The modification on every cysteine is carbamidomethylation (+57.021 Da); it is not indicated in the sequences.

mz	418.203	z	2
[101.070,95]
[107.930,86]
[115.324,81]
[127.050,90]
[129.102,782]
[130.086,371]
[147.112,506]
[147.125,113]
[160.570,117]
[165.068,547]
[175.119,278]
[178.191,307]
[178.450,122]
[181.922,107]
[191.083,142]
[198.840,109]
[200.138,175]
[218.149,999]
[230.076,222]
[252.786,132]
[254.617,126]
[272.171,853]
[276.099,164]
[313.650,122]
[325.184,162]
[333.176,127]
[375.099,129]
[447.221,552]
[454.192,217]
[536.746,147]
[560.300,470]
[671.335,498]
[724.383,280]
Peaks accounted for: 147.112 = y1 +K, 218.149 = y2 +A, 333.176 = y3 +D, 447.221 = y4 +N, 560.300 = y5 +I, 276.099 = b2 +M[+15.9949]Q, 129.102 = y1-H2O, 130.086 = y1-NH3, 200.138 = y2-H2O, 671.335 = y6-NH3, 325.184 = b3-CH4SO, 101.070 = Q immonium
Proposed peptide: M[+15.9949]QINDAK (confidence 99%)
PTMs: oxidation on M1; Formula: C33H58N10O13S; Theoretical neutral mass: 834.3906 Da; Bond coverage: 5 of 6; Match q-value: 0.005; Observed mass: 834.391 Da

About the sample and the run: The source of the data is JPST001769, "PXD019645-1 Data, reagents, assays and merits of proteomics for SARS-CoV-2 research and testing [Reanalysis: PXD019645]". The sample was digested using trypsin. Data were collected on Orbitrap Fusion Lumos.